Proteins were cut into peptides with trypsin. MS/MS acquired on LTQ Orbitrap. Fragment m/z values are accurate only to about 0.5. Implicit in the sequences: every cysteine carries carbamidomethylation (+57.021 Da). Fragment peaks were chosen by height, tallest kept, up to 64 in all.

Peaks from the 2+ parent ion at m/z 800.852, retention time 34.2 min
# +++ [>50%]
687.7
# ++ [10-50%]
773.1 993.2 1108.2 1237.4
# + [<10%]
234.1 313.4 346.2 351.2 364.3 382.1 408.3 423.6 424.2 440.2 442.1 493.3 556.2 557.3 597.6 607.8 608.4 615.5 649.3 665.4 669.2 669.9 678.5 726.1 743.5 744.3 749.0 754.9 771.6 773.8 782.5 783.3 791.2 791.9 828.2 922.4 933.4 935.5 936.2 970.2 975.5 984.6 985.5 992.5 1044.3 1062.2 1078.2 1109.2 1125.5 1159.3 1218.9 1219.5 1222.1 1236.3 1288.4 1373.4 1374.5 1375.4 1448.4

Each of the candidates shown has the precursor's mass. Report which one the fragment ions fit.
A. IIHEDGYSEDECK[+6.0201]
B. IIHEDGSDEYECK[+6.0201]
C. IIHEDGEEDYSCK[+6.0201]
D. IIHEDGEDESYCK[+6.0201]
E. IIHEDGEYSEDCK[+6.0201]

A. b and y ions that find a matching peak: 20 for A, 16 for B, 15 for C, 15 for D and 16 for E.

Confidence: 99%
Ion assignments:
- y4, 557.3
- y6, 773.1
- y7, 936.2
- y8, 993.2
- y9, 1108.2
- y10, 1237.4
- y11, 1374.5
- y11^2, 687.7
- b3, 364.3
- b4, 493.3
- b5, 608.4
- b6, 665.4
- b7, 828.2
- b9, 1044.3
- b10, 1159.3
- b11, 1288.4
- b12, 1448.4
- y10-H2O, 1219.5
- prec-H2O^2, 791.9
- y9 13C, 1109.2
- y11 13C, 1375.4